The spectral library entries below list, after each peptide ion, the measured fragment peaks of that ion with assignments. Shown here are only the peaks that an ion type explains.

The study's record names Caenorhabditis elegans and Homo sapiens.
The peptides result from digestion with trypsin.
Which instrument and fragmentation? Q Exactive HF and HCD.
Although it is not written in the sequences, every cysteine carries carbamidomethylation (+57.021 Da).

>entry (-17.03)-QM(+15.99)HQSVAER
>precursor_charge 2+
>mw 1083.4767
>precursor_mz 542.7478
mass/charge rel_int Annotation
84.0450 9 a1
101.0714 10 imm(Q)
102.0551 8 imm(E)
110.0717 100 imm(H)
112.0872 7 imm(R-NH3)
158.0920 13 y1-NH3
175.1192 59 y1
258.1435 8 internal SVA
259.0757 6 b2
287.1344 6 y2-NH3
332.1360 32 b3-CH4SO
358.1711 6 y3-NH3
368.1387 10 a3
375.1990 27 y3
396.1330 18 b3
413.1588 14 internal M(+15.99)HQ
413.7131 47 y7++
460.1906 16 b4-CH4SO
474.2668 15 y4
510.7469 80 precursor-CH4SO++
524.1932 10 b4
533.7452 7 precursor-H2O++
561.2996 75 y5
611.2211 5 b5
671.3457 7 y6-H2O
672.3287 10 y6-NH3
689.3608 59 y6
826.4143 9 y7
Probability correct: 99%

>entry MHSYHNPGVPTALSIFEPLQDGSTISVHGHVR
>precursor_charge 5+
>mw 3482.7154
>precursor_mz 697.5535
mass/charge rel_int Annotation
249.1236 8 internal FE-CO
251.1023 41 b4-H2O++
252.1351 21 internal PTA-H2O
254.1501 8 internal PGV
269.1057 18 b2
270.1450 18 internal PTA
277.1185 19 internal FE
303.1687 9 y5++
339.2041 20 internal PLQ
383.2295 11 internal PTAL
385.6562 10 b6++
452.2497 27 internal PGVPT
454.2299 15 internal PLQD
462.6932 19 b8++
468.2677 32 y4
512.2272 29 b9++
534.9506 35 y15+++
575.3090 20 y11++
602.2740 19 b11-H2O++
605.3292 38 y5
611.2803 21 b11++
632.8218 32 y12++
637.7911 31 b12-H2O++
646.7959 40 b12++
687.8481 15 y13-H2O++
688.3405 36 y13-NH3++
703.3383 27 b13++
704.3943 13 y6
731.3822 42 y20+++
737.8502 63 b14-H2O++
746.8550 28 b14++
753.3922 27 y14++
770.2994 25 b6
791.4294 44 y7
792.9156 9 y15-H2O++
793.4193 16 y15-H2O++ M+1
794.4006 13 b15-H2O++
801.9222 100 y15++
857.4402 13 y16-H2O++
866.4534 19 y16++
904.5003 23 y8
939.9718 14 y17++
995.4514 10 a9
1005.5495 10 y9
1023.4474 94 b9
1149.6104 29 y11
1264.6387 30 y12
1392.6882 11 y13
Probability correct: 99%

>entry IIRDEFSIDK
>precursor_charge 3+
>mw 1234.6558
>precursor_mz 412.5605
mass/charge rel_int Annotation
86.0970 100 imm(L/I)
101.1078 2 imm(K)
102.0554 7 imm(E)
112.0872 3 imm(R-NH3)
120.0810 45 imm(F)
129.1024 30 y1-H2O
130.0865 21 y1-NH3
147.1129 34 y1
173.1288 12 internal SI-CO
183.1135 3 internal SI-H2O
199.1808 9 a2
201.1241 6 internal SI
235.1090 2 internal FS
244.1302 4 y2-H2O
245.1140 2 y2-NH3
262.1399 28 y2
316.1532 2 internal SID
375.2254 5 y3
401.1789 2 internal RDE
462.2568 8 y4
498.3056 2 b4
505.2530 4 y8++
514.2621 4 internal IRDE
552.7908 2 y9-H2O++
561.7935 15 y9++
599.3544 5 a5
609.3279 2 y5
627.3475 9 b5
720.3662 3 y6-H2O
833.4504 4 a7
861.4481 4 b7
Probability correct: 99%

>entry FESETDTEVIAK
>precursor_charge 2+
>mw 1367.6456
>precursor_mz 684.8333
mass/charge rel_int Annotation
102.0556 12 imm(E)
120.0811 100 imm(F)
129.1026 17 y1-H2O
130.0867 8 y1-NH3
147.1130 16 y1
189.0871 8 internal ES-CO
199.0715 5 internal ES-H2O
200.1387 3 y2-H2O
201.1234 6 y2-NH3
213.0872 3 internal ET-H2O
217.0822 12 internal ES
218.1501 15 y2
229.1185 2 internal EV
231.0971 3 internal ET
249.1235 78 a2
277.1184 34 b2
300.1198 2 internal SET-H2O
318.1286 3 internal SET
330.1669 4 internal TEV
331.2339 13 y3
346.1367 6 b3-H2O
364.1523 5 b3
430.3023 9 y4
433.1579 2 internal SETD
445.1928 4 internal DTEV
447.1759 4 internal ESET
559.3502 3 y5
660.3953 7 y6
775.4236 7 y7
876.4717 14 y8
1005.5126 4 y9
1074.5416 2 y10-H2O
1092.5428 22 y10
1221.5879 2 y11
Probability correct: 99%

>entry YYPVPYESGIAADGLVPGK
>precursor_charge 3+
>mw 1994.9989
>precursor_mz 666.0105
mass/charge rel_int Annotation
147.1130 13 y1
186.1242 4 y2-H2O
204.1344 19 y2
242.1503 2 internal GIA
244.0932 2 internal ADG
258.1098 2 internal AAD
258.1456 3 internal SGI
270.1809 2 internal GLV
283.1762 4 y3-H2O
286.1409 5 internal DGL
299.1390 33 a2
301.1869 100 y3
310.2135 3 internal LVP
315.1295 2 internal AADG
327.1343 12 b2
329.1833 3 internal SGIA
357.1793 4 internal ADGL
360.1937 2 internal YPV
385.2105 2 internal DGLV
390.1664 15 internal PYE
400.2621 8 y4
424.1941 5 b3
477.1978 3 internal PYES
523.2581 2 b4
534.2171 5 internal PYESG
570.3607 6 y6
586.2916 3 internal PVPYE
647.3032 5 internal PYESGI
685.3906 5 y7
756.4263 7 y8
765.3689 2 b6-H2O
827.4609 6 y9
1056.4724 3 b9
Probability correct: 99%